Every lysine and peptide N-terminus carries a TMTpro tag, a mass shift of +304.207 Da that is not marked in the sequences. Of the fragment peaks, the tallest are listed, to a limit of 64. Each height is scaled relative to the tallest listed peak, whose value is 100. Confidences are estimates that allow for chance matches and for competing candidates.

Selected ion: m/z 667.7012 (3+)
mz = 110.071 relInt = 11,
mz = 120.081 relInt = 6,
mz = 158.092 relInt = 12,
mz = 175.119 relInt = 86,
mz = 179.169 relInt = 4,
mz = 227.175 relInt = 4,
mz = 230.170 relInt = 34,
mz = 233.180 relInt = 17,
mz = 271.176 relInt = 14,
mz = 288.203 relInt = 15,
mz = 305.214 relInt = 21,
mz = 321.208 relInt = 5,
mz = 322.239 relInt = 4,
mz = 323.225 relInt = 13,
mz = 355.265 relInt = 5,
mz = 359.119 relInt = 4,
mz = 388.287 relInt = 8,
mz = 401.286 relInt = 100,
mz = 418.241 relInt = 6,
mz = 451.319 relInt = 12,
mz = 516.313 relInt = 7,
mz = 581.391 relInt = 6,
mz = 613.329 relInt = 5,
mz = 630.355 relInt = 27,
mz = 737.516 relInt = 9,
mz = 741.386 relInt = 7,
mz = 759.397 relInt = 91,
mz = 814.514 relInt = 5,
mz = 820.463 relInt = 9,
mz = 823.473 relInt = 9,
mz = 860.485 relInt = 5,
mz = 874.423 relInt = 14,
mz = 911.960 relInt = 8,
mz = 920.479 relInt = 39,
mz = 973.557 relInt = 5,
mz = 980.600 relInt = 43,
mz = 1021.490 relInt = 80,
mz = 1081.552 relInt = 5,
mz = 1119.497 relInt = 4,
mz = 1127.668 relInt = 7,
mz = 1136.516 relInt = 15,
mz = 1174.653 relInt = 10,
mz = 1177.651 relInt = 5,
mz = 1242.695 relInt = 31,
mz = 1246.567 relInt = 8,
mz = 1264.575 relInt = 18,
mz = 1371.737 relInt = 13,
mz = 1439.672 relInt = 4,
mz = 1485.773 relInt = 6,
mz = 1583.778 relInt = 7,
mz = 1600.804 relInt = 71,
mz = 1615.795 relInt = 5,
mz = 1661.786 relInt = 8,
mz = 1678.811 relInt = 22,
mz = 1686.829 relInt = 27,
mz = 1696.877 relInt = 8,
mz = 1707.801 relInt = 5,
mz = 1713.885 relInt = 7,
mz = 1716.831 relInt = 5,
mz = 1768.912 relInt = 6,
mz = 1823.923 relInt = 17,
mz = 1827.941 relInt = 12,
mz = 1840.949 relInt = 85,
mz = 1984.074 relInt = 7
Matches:
1. KQDFDENDILR	99%
Molecular formula: C75[13C]14H143N19[15N]4O28; Calculated mass: 2000.0824 Da; Precursor error: -0.3 ppm; Explained intensity: 63%; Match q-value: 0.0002; Protein: Eukaryotic translation initiation factor 5B (Eif5b, Q05D44); Measured neutral mass: 2000.082 Da; Order not fixed by the main ion series: none
Annotated peaks:
y3: 401.29
y6: 759.40
y1: 175.12
y8: 1021.49
b8: 1600.80
b3: 980.60
b5: 1242.70
y5: 630.36
whole tag: 305.21
y10: 1264.58
y9: 1136.52
y2: 288.20
y7: 874.42
y2-NH3: 271.18
b6: 1371.74
y1-NH3: 158.09
b1: 737.52
y10-H2O: 1246.57
b9-NH3: 1696.88
b9: 1713.89
y4: 516.31
y6-H2O: 741.39
b4: 1127.67
b8-NH3: 1583.78
b7: 1485.77
immonium F: 120.08
y5-NH3: 613.33
y9-NH3: 1119.50
DEN internal: 359.12
IL internal: 227.18

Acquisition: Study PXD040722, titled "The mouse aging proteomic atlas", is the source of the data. The sample analysed here came from Mus musculus. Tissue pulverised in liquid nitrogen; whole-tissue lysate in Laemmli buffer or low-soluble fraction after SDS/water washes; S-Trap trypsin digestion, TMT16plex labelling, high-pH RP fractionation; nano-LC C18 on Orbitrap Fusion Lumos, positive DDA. Conditions of this sample: strain: C57BL/6J; genotype: wild type; mixed in run: ages 6, 15, 24 and 30 months. Peptides were generated by digestion with trypsin. Instrument: Orbitrap Fusion Lumos.